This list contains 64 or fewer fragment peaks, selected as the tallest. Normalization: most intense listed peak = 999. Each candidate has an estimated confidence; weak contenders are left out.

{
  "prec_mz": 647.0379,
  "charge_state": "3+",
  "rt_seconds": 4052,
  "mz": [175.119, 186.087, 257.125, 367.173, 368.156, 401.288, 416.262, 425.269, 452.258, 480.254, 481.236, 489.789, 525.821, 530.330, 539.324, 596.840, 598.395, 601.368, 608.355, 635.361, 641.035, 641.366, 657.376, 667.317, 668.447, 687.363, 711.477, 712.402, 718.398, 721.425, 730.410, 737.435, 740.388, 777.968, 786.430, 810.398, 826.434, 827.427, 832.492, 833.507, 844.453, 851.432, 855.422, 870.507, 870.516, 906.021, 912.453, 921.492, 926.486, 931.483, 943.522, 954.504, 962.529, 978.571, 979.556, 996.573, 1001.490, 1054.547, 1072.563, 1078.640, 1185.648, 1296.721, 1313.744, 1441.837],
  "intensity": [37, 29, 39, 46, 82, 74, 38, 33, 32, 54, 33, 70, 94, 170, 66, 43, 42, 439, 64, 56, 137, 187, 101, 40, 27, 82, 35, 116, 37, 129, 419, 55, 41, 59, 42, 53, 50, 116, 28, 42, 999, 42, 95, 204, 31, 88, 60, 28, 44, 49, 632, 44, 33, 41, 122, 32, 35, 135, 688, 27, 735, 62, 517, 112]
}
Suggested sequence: QAGQIKKLEVNEAELLR (prob. 0.99)
Modifications: none; Monoisotopic mass: 1938.0898 Da; Matched intensity: 84%; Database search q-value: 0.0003; From protein: Caveolae-associated protein 1 (Cavin1, O54724); Location: 133-149; Order not fixed by the main ion series: none
Peak annotations: 175.119 (y_1), 186.087 (int. GQ), 257.125 (b_3), 367.173 (b_4-H2O), 368.156 (b_4-NH3), 401.288 (y_3), 425.269 (b_8-H2O++), 480.254 (b_5-H2O), 489.789 (b_9-H2O++), 530.330 (y_4), 539.324 (b_10-H2O++), 596.840 (b_11-NH3++), 601.368 (y_5), 608.355 (b_6-H2O), 641.035 (prec-H2O+++), 641.366 (prec-NH3+++), 657.376 (y_11++), 712.402 (y_6-H2O), 721.425 (y_12++), 730.410 (y_6), 737.435 (b_7-NH3), 777.968 (y_13++), 827.427 (y_7-NH3), 844.453 (y_7), 870.507 (y_15++), 906.021 (y_16++), 943.522 (y_8), 978.571 (b_9-H2O), 979.556 (b_9-NH3), 1054.547 (y_9-H2O), 1072.563 (y_9), 1185.648 (y_10), 1296.721 (y_11-NH3), 1313.744 (y_11), 1441.837 (y_12)

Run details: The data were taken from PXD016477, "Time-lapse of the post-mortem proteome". The sample originates from Mus musculus. This study follows the proteome of the mouse mandible (dentary) through post-mortem time to see which cellular pathways persist or change after death. Dentaries from adult male mice kept at 21 °C after death were collected at 1, 3, 6, 24, 96, 168 and 720 h post-mortem, with three or four dentaries per time point, and compared by label-free spectral counting. Conditions of this sample: strain: CBB6F1; material: mandible (dentary); genotype: wild type; treatment: post-mortem at 21 °C; time: 24 h post-mortem. The digest was prepared with trypsin. Instrument for these spectra: Q Exactive.